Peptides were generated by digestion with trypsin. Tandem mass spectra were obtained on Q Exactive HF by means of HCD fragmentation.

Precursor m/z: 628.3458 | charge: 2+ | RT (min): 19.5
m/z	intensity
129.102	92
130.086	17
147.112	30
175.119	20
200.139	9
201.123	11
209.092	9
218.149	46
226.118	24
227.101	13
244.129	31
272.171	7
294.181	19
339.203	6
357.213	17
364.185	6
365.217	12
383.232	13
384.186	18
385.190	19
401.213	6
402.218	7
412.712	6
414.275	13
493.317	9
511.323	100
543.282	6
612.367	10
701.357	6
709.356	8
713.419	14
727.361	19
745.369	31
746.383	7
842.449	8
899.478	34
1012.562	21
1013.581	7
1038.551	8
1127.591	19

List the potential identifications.
KDIGETTPPVAK
Confidence in the match: 0.99

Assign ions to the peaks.
129.102 is y1-18, 130.086 is y1-17, 147.112 is y1, 200.139 is y2-18, 201.123 is y2-17, 218.149 is y2, 226.118 is b2-18, 227.101 is b2-17, 244.129 is b2, 294.181 is int. PPV, 339.203 is b3-18, 357.213 is b3, 364.185 is b7-18^2, 365.217 is int. PPVA, 412.712 is b8-18^2, 414.275 is y4, 511.323 is y5, 543.282 is b5, 612.367 is y6, 713.419 is y7, 727.361 is b7-18, 745.369 is b7, 842.449 is y8, 899.478 is y9, 1012.562 is y10, 1038.551 is b10, 1127.591 is y11

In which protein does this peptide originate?
Testis-specific gene A8 protein (Tsga8, Q9JJL0), residues 56 to 67.